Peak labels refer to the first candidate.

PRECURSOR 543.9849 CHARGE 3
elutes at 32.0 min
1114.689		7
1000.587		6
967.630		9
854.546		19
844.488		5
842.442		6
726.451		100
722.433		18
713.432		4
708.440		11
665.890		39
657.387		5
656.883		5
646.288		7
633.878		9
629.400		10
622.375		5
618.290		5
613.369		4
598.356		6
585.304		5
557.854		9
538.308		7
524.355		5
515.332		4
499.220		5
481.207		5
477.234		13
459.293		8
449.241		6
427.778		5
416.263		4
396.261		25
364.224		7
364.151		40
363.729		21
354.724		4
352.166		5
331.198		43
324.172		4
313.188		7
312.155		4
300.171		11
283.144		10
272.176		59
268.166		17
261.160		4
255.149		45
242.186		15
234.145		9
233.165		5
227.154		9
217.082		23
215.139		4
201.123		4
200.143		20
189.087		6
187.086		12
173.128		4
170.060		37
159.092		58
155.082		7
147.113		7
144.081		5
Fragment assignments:
y1 +K: 147.113
y2 +S: 234.145
y3 +P: 331.198
y4 +K: 459.293
y6 +GL: 629.400
y7 +P: 726.451
y7++: 363.729
y8 +K: 854.546
y8++: 427.778
y9 +L: 967.630
y10 +F: 1114.689
y10++: 557.854
y11++ +E: 622.375
y12++ +S: 665.890
y13++ +L: 722.433
b2 +WL: 300.171
y3-H2O: 313.188
y7-H2O: 708.440
y7-H2O++: 354.724
y11-H2O++: 613.369
y12-H2O++: 656.883
y13-H2O++: 713.432
a2: 272.176
prec-NH3+++: 538.308
int PG: 155.082
int LS-CO: 173.128
int SE-CO: 189.087
int LS: 201.123
int SE: 217.082
int FL-CO: 233.165
int LK: 242.186
int FL: 261.160
int PGL: 268.166
int SEF: 364.151
int LKPG: 396.261
int LSEF: 477.234
immonium W: 159.092
y12-H2O++ isotope: 657.387
Assignment: WLSEFLKPGLKPSK
Match confidence: near certain, 99%
PTMs: none; Molecular formula: C79H124N18O19; Mass error: +2.4 ppm; Matched intensity: 73%; Bond coverage: 12 of 13; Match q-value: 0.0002

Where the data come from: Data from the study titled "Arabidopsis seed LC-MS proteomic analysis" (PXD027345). Sample from Arabidopsis thaliana. Sample conditions: strain: Columbia-0; material: germinating seeds; genotype: wild type; extract: total protein, chloroform/methanol precipitation, tryptic digest. Proteins were digested with trypsin. Run on Q Exactive HF, fragmented with HCD.